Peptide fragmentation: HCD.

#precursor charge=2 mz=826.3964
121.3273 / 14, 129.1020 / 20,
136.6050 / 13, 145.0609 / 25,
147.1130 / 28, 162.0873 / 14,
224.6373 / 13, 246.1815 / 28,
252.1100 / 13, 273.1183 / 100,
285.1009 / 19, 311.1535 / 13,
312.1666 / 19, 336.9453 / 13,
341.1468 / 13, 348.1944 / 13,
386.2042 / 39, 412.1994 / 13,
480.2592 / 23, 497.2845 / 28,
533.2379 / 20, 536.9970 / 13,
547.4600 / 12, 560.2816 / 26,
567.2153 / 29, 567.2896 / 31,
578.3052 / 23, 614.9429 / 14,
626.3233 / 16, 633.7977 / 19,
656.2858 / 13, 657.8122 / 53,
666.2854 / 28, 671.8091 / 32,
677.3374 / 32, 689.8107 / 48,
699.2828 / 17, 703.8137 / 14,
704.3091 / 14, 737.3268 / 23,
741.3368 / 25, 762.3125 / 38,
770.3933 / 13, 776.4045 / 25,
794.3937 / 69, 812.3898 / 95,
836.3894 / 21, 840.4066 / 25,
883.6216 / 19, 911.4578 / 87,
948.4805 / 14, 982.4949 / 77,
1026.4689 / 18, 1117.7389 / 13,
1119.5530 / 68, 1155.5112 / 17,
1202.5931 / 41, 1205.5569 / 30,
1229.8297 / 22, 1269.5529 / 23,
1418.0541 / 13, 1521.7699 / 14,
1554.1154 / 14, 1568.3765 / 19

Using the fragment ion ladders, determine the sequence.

The 2+ precursor ion, m/z 826.3964, has neutral mass 1650.778 Da.

y ladder as read from the C-terminus, with water plus a proton (19.018) as the base:
y1 147.1130: +128.0952 = K
y2 246.1815: +99.0685 = V
y? 497.2845: +251.1030 = a gap that may be H + N (this step gives no order)
y? 626.3233: +129.0388 = E
y? 812.3898: +186.0665 = a gap that may be W, or A + D, or E + G (this step gives no order)
y? 911.4578: +99.0680 = V
y? 982.4949: +71.0371 = A
y? 1119.5530: +137.0581 = H
Beyond the last y ion, up to the whole peptide (MH+): 532.23 = a stretch of undetermined residues

b ions, from the N-terminus, starting at a proton (1.007):
b2 145.0609: +144.0536 = a gap that may be G + S (this step gives no order)
b3 273.1183: +128.0574 = Q
b4 386.2042: +113.0859 = L/I
b5 533.2379: +147.0337 = M(+15.99)
b7 741.3368: +208.0989 = a gap that may be A + H (this step gives no order)
b8 840.4066: +99.0698 = V
b? 1026.4689: +186.0623 = a gap that may be W, or A + D, or E + G (this step gives no order)
b? 1155.5112: +129.0423 = E
b? 1269.5529: +114.0417 = perhaps N, or G + G
Difference between MH+ less water and the last b ion: 364.22 = a stretch of undetermined residues

Between the cleavages of b 1269.5529 and y 246.1815, by the precursor mass: 137.06 = H

From these steps alone: <gap 144.0536>QLM[+15.9949]HAV<gap 186.0623>E<gap 114.0417>HVK. Leu and Ile weigh the same, so both are written L.

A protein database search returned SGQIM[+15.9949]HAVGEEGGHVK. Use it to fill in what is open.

144.0536: SG, 144.053 by calculation
186.0623: GE, 186.064 by calculation
114.0417: GG, 114.043 by calculation
Peptide mass: 1650.778 Da (calculated).

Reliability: confident, 99%
Ions assigned:
129.1020: y1-H2O
145.0609: b2
147.1130: y1
246.1815: y2
252.1100: internal GGH
273.1183: b3
285.1009: internal M[+15.9949]H
386.2042: b4
480.2592: y5-NH3
497.2845: y5
533.2379: b5
560.2816: y11^2+
626.3233: y6
633.7977: y12^2+
677.3374: b7-CH4SO
703.8137: b14^2+
704.3091: b14^2+ isotope
741.3368: b7
776.4045: b8-CH4SO
794.3937: parent-CH4SO^2+
812.3898: y8
840.4066: b8
911.4578: y9
982.4949: y10
1026.4689: b10
1119.5530: y11
1155.5112: b11
1202.5931: y12-CH4SO
1205.5569: b13-CH4SO
1269.5529: b13